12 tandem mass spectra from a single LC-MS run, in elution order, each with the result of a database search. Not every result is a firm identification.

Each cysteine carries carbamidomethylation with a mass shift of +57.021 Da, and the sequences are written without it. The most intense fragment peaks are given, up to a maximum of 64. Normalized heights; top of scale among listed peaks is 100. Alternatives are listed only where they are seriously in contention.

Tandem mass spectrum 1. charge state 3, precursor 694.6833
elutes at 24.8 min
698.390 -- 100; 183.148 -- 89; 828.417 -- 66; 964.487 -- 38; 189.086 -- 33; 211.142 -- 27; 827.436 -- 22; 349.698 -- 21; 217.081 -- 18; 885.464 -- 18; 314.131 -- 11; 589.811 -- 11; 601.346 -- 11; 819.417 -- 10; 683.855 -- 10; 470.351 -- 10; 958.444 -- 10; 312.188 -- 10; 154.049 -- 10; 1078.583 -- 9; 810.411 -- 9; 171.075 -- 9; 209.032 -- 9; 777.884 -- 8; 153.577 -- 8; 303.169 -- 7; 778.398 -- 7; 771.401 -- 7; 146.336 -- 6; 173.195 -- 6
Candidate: SEPITSTSTTIHEPPKGGSR 0.99
Modifications: none; Share of listed intensity explained: 81%; Cleavages seen: 10 of 19
Fragment matches: [(183.15, "internal PI-CO"), (189.09, "a(2)"), (211.14, "internal PI"), (217.08, "b(2)"), (312.19, "internal PIT"), (314.13, "b(3)"), (349.70, "y(7) 2+"), (589.81, "y(11) 2+"), (601.35, "y(6)"), (683.86, "y(13) 2+"), (698.39, "y(7)"), (777.88, "y(15) 2+"), (810.41, "y(8)-NH3"), (819.42, "y(16)-H2O 2+"), (827.44, "y(8)"), (828.42, "y(16) 2+"), (964.49, "y(9)")]

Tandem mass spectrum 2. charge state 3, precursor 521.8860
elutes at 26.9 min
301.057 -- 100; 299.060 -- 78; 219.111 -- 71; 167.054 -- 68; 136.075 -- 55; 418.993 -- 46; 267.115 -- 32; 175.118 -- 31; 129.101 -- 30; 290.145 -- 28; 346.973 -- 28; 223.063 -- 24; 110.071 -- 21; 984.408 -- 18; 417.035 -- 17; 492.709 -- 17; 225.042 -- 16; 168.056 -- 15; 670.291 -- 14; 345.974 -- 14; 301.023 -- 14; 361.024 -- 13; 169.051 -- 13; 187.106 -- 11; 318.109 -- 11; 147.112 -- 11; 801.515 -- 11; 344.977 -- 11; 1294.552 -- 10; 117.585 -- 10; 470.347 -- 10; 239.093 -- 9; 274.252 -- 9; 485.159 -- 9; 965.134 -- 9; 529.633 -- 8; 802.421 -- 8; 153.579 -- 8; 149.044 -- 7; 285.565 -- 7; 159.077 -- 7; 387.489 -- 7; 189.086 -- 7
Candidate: YMADVGAADHQDDR 0.90
Modifications: none; Share of listed intensity explained: 24%; Cleavages seen: 5 of 13
Fragment matches: [(110.07, "imm. H"), (136.08, "imm. Y"), (175.12, "y(1)"), (267.12, "y(4) 2+"), (290.15, "y(2)"), (318.11, "internal MAD"), (492.71, "y(9) 2+"), (670.29, "y(5)"), (984.41, "y(9)")]

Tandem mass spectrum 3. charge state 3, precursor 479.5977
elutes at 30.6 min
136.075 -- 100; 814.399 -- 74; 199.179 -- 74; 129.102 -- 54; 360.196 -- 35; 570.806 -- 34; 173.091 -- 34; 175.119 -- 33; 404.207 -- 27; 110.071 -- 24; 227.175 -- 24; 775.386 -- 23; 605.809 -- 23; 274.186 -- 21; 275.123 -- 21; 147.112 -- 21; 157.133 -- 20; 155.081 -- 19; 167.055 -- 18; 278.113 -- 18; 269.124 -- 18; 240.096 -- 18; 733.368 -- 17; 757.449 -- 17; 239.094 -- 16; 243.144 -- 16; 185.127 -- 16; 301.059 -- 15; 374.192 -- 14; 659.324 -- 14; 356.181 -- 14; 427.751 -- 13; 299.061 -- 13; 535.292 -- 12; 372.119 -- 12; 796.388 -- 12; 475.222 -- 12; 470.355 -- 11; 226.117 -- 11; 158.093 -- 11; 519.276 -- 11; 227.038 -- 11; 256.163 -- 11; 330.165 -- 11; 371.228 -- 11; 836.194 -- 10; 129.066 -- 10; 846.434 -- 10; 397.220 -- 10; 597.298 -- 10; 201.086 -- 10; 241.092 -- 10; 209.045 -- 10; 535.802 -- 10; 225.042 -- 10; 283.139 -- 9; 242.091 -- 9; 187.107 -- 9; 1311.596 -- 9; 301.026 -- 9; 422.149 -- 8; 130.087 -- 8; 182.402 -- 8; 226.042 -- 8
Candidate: ILPGNKPELDGAGR 0.90
Modifications: none; Share of listed intensity explained: 29%; Cleavages seen: 5 of 13
Fragment matches: [(158.09, "y(1)-NH3"), (175.12, "y(1)"), (199.18, "a(2)"), (227.18, "b(2)"), (269.12, "internal PGN"), (360.20, "y(4)"), (404.21, "y(12) 3+"), (475.22, "y(5)"), (597.30, "y(12)-NH3 2+"), (605.81, "y(12) 2+"), (796.39, "y(8)-H2O"), (814.40, "y(8)")]

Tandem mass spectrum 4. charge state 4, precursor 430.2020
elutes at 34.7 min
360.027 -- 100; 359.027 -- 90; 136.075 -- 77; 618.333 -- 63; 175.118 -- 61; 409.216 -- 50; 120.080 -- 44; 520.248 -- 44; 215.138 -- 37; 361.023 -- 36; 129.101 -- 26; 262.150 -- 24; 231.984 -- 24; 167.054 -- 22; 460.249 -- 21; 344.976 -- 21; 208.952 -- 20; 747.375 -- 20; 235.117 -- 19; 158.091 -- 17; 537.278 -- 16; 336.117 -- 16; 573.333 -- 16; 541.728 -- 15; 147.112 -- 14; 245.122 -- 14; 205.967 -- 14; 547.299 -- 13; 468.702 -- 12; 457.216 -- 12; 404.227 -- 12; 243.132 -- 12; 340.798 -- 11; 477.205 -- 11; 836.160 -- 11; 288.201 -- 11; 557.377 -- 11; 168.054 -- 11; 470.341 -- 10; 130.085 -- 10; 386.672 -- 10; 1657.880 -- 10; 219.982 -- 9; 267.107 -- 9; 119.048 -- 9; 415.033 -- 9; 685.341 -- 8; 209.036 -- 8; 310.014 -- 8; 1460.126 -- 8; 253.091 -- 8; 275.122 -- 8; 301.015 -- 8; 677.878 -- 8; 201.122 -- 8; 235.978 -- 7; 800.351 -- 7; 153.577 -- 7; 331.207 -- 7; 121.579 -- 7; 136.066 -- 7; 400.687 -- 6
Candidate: YGDIHHETEVQFSR 0.99
Modifications: none; Share of listed intensity explained: 38%; Cleavages seen: 7 of 13
Fragment matches: [(120.08, "imm. F"), (136.08, "imm. Y"), (158.09, "y(1)-NH3"), (175.12, "y(1)"), (245.12, "y(2)-NH3"), (262.15, "y(2)"), (336.12, "b(3)"), (409.22, "y(3)"), (477.21, "b(8) 2+"), (520.25, "y(4)-NH3"), (537.28, "y(4)"), (541.73, "b(9) 2+"), (618.33, "y(5)-H2O"), (747.38, "y(6)-H2O")]

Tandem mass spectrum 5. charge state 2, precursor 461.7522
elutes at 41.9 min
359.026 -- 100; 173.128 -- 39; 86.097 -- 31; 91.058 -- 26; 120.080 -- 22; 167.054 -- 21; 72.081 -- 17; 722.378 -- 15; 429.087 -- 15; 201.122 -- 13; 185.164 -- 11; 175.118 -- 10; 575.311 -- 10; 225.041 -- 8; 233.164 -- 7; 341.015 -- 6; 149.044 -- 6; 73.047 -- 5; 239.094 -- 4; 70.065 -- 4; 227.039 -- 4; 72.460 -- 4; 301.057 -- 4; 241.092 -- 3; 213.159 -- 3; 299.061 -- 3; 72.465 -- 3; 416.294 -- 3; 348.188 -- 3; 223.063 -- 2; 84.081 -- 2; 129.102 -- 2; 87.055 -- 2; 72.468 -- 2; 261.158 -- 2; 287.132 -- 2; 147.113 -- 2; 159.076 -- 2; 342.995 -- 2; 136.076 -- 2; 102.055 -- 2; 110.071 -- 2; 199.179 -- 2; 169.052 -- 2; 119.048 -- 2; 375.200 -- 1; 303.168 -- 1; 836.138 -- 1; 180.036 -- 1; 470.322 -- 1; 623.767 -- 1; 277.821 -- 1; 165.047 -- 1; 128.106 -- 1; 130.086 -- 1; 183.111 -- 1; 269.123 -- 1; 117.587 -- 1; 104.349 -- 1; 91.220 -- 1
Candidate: SLFLSAER 0.95
Modifications: none; Share of listed intensity explained: 33%; Cleavages seen: 4 of 7
Fragment matches: [(86.10, "imm. L/I"), (102.06, "imm. E"), (120.08, "imm. F"), (173.13, "a(2)"), (175.12, "y(1)"), (183.11, "b(2)-H2O"), (201.12, "b(2)"), (287.13, "y(2)-NH3"), (348.19, "b(3)"), (375.20, "y(3)"), (575.31, "y(5)"), (722.38, "y(6)")]

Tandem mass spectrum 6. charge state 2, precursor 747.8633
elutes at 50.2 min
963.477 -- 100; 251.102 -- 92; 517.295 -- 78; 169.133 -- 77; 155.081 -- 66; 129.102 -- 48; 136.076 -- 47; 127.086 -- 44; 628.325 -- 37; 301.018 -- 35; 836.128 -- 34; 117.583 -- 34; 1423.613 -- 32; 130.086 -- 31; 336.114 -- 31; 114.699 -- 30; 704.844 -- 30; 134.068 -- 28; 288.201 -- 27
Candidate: DYGPVGFNQPTTAK 0.60
Fragment matches: [(127.09, "internal GP-CO"), (129.10, "y(1)-H2O"), (130.09, "y(1)-NH3"), (136.08, "imm. Y"), (155.08, "internal GP"), (251.10, "a(2)"), (336.11, "b(3)"), (517.30, "y(5)"), (628.33, "y(6)-NH3"), (963.48, "y(9)")]

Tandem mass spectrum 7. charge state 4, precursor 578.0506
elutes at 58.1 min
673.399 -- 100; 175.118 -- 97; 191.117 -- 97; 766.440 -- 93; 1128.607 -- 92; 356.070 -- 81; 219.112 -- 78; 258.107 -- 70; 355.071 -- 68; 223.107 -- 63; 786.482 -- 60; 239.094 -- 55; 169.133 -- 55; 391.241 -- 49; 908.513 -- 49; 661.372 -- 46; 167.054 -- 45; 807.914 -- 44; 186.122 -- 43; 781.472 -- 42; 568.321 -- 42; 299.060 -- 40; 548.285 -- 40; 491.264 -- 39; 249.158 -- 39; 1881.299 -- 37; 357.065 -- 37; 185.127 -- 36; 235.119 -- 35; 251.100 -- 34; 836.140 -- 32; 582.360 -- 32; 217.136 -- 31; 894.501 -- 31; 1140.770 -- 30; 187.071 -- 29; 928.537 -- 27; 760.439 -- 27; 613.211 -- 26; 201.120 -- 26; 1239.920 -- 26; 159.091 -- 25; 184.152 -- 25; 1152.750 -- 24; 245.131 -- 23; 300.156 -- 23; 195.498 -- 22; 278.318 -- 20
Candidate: FALSYIGEDGKPHQPIMIHR 0.90
Modifications: none; Share of listed intensity explained: 25%; Cleavages seen: 6 of 19
Fragment matches: [(175.12, "y(1)"), (191.12, "a(2)"), (219.11, "b(2)"), (300.16, "internal IGE"), (766.44, "y(6)"), (807.91, "y(14) 2+"), (894.50, "y(7)"), (1128.61, "y(9)")]

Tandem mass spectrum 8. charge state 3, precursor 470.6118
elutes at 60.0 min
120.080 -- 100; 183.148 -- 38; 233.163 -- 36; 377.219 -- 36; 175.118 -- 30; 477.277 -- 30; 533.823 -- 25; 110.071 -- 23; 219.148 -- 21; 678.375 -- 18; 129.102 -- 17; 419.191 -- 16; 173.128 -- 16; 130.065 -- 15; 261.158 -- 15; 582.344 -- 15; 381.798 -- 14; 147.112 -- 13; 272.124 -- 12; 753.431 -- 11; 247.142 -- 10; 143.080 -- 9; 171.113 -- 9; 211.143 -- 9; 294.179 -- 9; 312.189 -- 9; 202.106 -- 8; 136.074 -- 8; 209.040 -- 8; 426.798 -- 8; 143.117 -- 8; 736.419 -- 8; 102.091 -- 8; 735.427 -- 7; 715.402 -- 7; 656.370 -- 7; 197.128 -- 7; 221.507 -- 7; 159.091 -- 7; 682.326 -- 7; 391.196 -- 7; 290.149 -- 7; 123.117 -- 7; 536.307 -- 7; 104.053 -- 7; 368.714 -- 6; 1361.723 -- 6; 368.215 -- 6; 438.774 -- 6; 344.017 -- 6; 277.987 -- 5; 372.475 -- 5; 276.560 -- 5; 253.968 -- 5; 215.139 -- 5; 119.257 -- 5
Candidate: VFPITVPPLRDR 0.99
Modifications: none; Share of listed intensity explained: 49%; Cleavages seen: 5 of 11
Fragment matches: [(120.08, "imm. F"), (175.12, "y(1)"), (183.15, "internal PI-CO"), (197.13, "internal VP"), (211.14, "internal PI"), (215.14, "internal IT"), (219.15, "a(2)"), (247.14, "b(2)"), (294.18, "internal VPP"), (312.19, "internal PIT"), (368.22, "y(6)-H2O 2+"), (377.22, "y(6) 2+"), (477.28, "y(8) 2+"), (533.82, "y(9) 2+"), (582.34, "y(10) 2+"), (735.43, "y(6)-H2O"), (753.43, "y(6)")]

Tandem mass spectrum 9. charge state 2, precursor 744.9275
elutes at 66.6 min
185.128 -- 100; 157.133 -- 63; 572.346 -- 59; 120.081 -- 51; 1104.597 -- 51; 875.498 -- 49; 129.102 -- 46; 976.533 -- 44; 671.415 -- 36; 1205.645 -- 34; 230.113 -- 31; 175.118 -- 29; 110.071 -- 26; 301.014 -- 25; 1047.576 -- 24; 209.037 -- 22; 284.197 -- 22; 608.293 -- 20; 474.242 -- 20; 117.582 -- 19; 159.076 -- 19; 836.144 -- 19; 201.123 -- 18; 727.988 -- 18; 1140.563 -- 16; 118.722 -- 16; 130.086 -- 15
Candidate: ALVTGATGFVGAAVVR 0.99
Modifications: none; Share of listed intensity explained: 70%; Cleavages seen: 9 of 15
Fragment matches: [(120.08, "imm. F"), (157.13, "a(2)"), (159.08, "internal TG"), (175.12, "y(1)"), (185.13, "b(2)"), (201.12, "internal VT"), (230.11, "internal TGA"), (284.20, "b(3)"), (572.35, "y(6)"), (671.42, "y(7)"), (875.50, "y(9)"), (976.53, "y(10)"), (1047.58, "y(11)"), (1104.60, "y(12)"), (1205.65, "y(13)")]

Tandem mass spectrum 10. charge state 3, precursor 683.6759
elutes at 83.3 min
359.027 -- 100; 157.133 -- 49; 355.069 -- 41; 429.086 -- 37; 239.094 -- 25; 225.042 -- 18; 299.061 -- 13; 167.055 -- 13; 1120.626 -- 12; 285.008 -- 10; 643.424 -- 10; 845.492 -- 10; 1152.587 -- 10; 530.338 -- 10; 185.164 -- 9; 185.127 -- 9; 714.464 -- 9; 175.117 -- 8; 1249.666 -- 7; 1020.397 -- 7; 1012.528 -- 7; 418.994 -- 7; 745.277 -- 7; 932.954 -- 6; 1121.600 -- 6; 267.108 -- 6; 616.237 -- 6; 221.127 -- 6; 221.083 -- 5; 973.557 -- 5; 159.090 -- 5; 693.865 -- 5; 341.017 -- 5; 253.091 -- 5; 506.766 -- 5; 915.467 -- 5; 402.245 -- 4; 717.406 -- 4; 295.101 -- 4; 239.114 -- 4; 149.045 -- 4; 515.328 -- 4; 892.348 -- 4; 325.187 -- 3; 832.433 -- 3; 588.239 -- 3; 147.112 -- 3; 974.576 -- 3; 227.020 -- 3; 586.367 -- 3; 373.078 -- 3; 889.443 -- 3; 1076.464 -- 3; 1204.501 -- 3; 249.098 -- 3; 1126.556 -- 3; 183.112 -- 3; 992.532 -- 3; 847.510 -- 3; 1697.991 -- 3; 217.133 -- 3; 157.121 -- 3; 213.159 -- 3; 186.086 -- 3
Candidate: AISDFEHEFQMALINRK 0.99
Modifications: none; Share of listed intensity explained: 24%; Cleavages seen: 11 of 16
Fragment matches: [(147.11, "y(1)"), (157.13, "a(2)"), (185.13, "b(2)"), (530.34, "y(4)"), (643.42, "y(5)"), (693.87, "y(11) 2+"), (714.46, "y(6)"), (845.49, "y(7)"), (889.44, "y(14) 2+"), (932.95, "y(15) 2+"), (973.56, "y(8)"), (1076.46, "b(9)"), (1120.63, "y(9)"), (1249.67, "y(10)")]

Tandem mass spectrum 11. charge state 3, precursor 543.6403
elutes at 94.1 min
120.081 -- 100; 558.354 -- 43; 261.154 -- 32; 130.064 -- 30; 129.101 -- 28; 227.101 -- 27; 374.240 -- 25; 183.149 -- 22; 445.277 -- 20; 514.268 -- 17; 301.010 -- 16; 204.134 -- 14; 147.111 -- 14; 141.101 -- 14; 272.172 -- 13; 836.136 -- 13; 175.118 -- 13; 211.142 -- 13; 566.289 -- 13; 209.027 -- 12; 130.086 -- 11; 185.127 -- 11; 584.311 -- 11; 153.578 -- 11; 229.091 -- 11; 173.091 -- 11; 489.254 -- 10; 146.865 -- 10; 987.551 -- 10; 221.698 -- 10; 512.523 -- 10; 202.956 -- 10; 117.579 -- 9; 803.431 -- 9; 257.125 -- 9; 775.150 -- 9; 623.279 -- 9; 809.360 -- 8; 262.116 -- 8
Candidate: LGGAANVFNNILALGGK 0.90
Modifications: none; Share of listed intensity explained: 51%; Cleavages seen: 6 of 16
Fragment matches: [(120.08, "imm. F"), (129.10, "y(1)-H2O"), (130.09, "y(1)-NH3"), (147.11, "y(1)"), (185.13, "internal LA"), (204.13, "y(2)"), (229.09, "internal NN"), (257.13, "internal AAN"), (261.15, "y(3)"), (262.12, "internal FN"), (374.24, "y(4)"), (445.28, "y(5)"), (558.35, "y(6)"), (566.29, "b(7)-NH3")]

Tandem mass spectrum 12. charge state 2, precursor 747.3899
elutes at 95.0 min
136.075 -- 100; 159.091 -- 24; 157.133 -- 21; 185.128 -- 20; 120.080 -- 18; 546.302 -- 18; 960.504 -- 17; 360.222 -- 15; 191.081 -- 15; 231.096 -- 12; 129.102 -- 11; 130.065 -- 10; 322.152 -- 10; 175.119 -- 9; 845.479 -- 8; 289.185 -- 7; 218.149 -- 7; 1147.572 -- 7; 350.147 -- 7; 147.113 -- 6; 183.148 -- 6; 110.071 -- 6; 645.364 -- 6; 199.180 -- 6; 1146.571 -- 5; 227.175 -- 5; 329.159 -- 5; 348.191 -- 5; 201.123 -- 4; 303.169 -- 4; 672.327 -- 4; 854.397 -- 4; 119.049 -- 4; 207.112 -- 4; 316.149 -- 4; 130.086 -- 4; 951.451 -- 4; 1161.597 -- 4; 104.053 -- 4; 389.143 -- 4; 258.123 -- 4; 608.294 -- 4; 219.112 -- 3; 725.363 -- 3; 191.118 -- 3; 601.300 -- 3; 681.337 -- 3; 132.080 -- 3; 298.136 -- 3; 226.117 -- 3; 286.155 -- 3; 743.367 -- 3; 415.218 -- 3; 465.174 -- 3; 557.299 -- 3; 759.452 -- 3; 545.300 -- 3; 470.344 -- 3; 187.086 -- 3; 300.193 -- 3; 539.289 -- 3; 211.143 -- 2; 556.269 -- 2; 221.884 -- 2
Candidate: LAYWDSLVWAAAK 0.99
Modifications: none; Share of listed intensity explained: 66%; Cleavages seen: 10 of 12
Fragment matches: [(129.10, "y(1)-H2O"), (130.09, "y(1)-NH3"), (136.08, "imm. Y"), (147.11, "y(1)"), (157.13, "a(2)"), (159.09, "imm. W"), (185.13, "b(2)"), (201.12, "y(2)-NH3"), (218.15, "y(2)"), (258.12, "internal WA"), (286.16, "internal VW"), (289.19, "y(3)"), (298.14, "internal DSL-H2O"), (300.19, "internal SLV"), (316.15, "internal DSL"), (322.15, "internal YW-CO"), (329.16, "internal WAA"), (348.19, "b(3)"), (350.15, "internal YW"), (360.22, "y(4)"), (389.14, "internal WDS"), (415.22, "internal DSLV"), (465.17, "internal YWD"), (546.30, "y(5)"), (645.36, "y(6)"), (845.48, "y(8)"), (960.50, "y(9)"), (1146.57, "y(10)"), (1147.57, "y(10) isotope")]

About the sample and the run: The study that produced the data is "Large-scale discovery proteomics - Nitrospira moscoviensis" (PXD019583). Sample species: Nitrospira moscoviensis. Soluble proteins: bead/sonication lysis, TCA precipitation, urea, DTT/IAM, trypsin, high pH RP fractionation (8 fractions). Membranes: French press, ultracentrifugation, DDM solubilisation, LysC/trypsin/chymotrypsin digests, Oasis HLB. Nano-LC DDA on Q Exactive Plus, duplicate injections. Experimental condition: run type: fraction series; strain: M-1; genome: NZ_CP011801.1; material: cells; medium: NOB mineral salts medium with nitrite; setting: membrane bioreactor, steady state; extract: soluble protein fraction, high pH reversed-phase fractionated; fraction: high pH fraction 8. Protein cleavage by trypsin.